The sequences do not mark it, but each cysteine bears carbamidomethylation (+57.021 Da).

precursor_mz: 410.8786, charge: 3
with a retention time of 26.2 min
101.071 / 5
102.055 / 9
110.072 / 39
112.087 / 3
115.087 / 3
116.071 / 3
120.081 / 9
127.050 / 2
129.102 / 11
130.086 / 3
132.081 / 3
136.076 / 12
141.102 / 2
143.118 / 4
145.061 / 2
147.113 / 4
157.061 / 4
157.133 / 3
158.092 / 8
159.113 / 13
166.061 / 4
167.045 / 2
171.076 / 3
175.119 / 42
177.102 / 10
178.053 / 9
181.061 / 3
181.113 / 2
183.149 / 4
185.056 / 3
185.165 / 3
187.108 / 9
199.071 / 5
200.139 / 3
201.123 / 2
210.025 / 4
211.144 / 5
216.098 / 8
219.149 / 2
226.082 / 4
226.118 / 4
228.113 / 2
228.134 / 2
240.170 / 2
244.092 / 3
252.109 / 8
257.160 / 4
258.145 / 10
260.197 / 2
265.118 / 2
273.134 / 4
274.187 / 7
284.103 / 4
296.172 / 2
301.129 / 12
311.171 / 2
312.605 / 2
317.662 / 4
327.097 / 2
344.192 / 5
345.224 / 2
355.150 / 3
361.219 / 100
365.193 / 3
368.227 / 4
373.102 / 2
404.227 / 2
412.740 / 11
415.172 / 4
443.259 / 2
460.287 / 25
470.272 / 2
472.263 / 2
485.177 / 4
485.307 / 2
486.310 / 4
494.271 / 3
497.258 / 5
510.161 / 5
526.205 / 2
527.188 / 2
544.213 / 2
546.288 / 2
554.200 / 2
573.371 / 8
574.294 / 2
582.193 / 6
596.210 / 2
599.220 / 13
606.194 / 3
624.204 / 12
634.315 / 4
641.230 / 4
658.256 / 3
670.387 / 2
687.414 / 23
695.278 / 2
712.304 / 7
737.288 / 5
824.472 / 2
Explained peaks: 102.06 -> Imm-E; 110.07 -> Imm-H; 112.09 -> Imm-R-NH3; 136.08 -> Imm-Y; 158.09 -> y1-NH3; 159.11 -> int. VS-CO; 175.12 -> y1; 181.11 -> y3++; 187.11 -> int. VS; 200.14 -> int. NL-CO; 216.10 -> a2; 226.08 -> b2-H2O; 228.13 -> int. NL; 244.09 -> b2; 252.11 -> int. HN; 257.16 -> y2-NH3; 273.13 -> int. YH-CO; 274.19 -> y2; 301.13 -> int. YH; 344.19 -> y3-NH3; 361.22 -> y3; 365.19 -> int. HNL; 404.23 -> y7-NH3++; 412.74 -> y7++; 415.17 -> int. YHN; 443.26 -> y4-NH3; 460.29 -> y4; 494.27 -> y8++; 526.21 -> b4-H2O; 527.19 -> b4-NH3; 544.21 -> b4; 573.37 -> y5; 641.23 -> b5-NH3; 658.26 -> b5; 670.39 -> y6-NH3; 687.41 -> y6; 824.47 -> y7
Top candidate: NEYHNLVSVR
Conf.: secure
Modified residues: none | Calculated monoisotopic mass: 1229.6153 Da | Bonds covered: 8 of 9 | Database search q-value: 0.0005 | Species: Macrostomum lignano | Measured neutral mass: 1229.614 Da

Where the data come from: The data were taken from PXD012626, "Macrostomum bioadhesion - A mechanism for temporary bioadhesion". Sampled organism(s): Macrostomum lignano. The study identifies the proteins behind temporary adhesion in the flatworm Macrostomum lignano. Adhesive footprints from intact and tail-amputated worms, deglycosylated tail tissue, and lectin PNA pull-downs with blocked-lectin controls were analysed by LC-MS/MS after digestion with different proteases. Recorded for this sample: strain: DV1; material: adhesive footprints. The proteins had been digested by trypsin. Fragmentation was carried out by HCD, with Q Exactive as the instrument.